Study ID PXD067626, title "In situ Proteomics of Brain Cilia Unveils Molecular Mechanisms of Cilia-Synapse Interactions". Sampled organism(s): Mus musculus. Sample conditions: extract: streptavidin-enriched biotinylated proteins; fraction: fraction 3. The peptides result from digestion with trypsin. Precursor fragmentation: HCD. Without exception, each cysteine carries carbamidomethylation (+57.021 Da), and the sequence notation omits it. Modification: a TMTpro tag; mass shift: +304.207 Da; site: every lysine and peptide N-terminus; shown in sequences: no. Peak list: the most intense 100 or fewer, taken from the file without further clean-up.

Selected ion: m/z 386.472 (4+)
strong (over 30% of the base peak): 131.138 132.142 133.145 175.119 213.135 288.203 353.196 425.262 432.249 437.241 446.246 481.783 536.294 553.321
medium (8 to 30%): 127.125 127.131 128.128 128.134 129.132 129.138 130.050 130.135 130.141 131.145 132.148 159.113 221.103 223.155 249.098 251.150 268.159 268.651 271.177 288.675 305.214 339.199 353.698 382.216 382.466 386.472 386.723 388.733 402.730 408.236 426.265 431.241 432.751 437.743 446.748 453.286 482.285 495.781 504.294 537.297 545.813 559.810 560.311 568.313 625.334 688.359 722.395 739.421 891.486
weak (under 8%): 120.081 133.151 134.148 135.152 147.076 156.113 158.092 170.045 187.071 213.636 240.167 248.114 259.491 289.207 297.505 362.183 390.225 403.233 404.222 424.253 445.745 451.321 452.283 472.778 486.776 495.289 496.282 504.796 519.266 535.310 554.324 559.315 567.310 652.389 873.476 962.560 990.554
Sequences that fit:
#1 RDEVSVQHIR (0.99)
Modified residues: only the fixed ones
Molecular formula: C59[13C]7H112N20[15N]2O20
Calculated monoisotopic mass: 1541.8599 Da
Bonds covered: 8 of 9
Protein: Tetratricopeptide repeat protein 19, mitochondrial (Ttc19, Q8CC21)
Residues: 342-351
Measured neutral mass: 1541.859 Da
Fragment ions:
* 127.125 = reporter
* 127.131 = reporter
* 128.128 = reporter
* 128.134 = reporter
* 129.132 = reporter
* 129.138 = reporter
* 130.135 = reporter
* 130.141 = reporter
* 131.138 = reporter
* 131.145 = reporter
* 132.142 = reporter
* 132.148 = reporter
* 133.145 = reporter
* 133.151 = reporter
* 134.148 = reporter
* 135.152 = reporter
* 158.092 = y1-NH3
* 175.119 = y1
* 213.135 = y3(2+)
* 213.636 = y3(2+) M+1
* 223.155 = int(HI-CO)
* 251.150 = int(HI)
* 268.651 = y4-NH3(2+)
* 271.177 = y2-NH3
* 288.203 = y2
* 288.675 = b2(2+)
* 289.207 = y2 M+1
* 305.214 = tag ion
* 353.196 = b3(2+)
* 353.698 = b3(2+) M+1
* 382.216 = precursor-NH3(4+)
* 382.466 = precursor-NH3(4+) M+1
* 386.472 = precursor(4+)
* 386.723 = precursor(4+) M+1
* 402.730 = b4(2+)
* 403.233 = b4(2+) M+1
* 408.236 = y3-NH3
* 425.262 = y3
* 426.265 = y3 M+1
* 437.241 = b5-H2O(2+)
* 437.743 = b5-H2O(2+) M+1
* 446.246 = b5(2+)
* 446.748 = b5(2+) M+1
* 486.776 = b6-H2O(2+)
* 495.781 = b6(2+)
* 496.282 = b6(2+) M+1
* 535.310 = y4-H2O
* 536.294 = y4-NH3
* 537.297 = y4-NH3 M+1
* 553.321 = y4
* 554.324 = y4 M+1
* 559.315 = b2-NH3
* 559.810 = b7(2+)
* 560.311 = b7(2+) M+1
* 652.389 = y5
* 688.359 = b3-NH3
* 722.395 = y6-NH3
* 739.421 = y6
* 873.476 = b5-H2O
* 891.486 = b5
* 962.560 = a6
* 990.554 = b6